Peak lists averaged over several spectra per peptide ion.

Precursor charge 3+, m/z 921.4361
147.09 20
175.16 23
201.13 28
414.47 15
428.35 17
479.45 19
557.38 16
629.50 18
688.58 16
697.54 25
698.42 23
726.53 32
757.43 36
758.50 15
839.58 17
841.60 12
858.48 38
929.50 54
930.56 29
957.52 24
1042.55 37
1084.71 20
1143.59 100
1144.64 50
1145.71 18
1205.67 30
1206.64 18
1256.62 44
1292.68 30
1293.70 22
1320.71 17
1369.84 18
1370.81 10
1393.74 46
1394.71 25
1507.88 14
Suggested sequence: ERAAEAEAEADLLTSYLAC[+57.0215]HDEIGK
Probability correct: 99%
Theoretical neutral mass: 2761.2865 Da
Share of listed intensity explained: 78%
Residues the ladder does not order: E1-A4, A6-E7, A8-E9, A10-D11, H20-G24
Peaks accounted for: {"147.09": "y1", "428.35": "b4", "479.45": "b9 2+", "557.38": "b5", "688.58": "y12-H2O 2+", "697.54": "y12 2+", "698.42": "y6", "757.43": "b7", "758.50": "b7 isotope", "858.48": "y7", "929.50": "y8", "930.56": "y8 isotope", "957.52": "b9", "1042.55": "y9", "1143.59": "b11", "1144.64": "b11 isotope", "1205.67": "y10", "1206.64": "y10 isotope", "1256.62": "b12", "1292.68": "y11", "1293.70": "y11 isotope", "1369.84": "b13", "1370.81": "b13 isotope", "1393.74": "y12", "1394.71": "y12 isotope"}

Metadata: This sample is of Zea mays origin. Fragmentation: HCD. Fragment masses are of low resolution, good to about 0.5 m/z.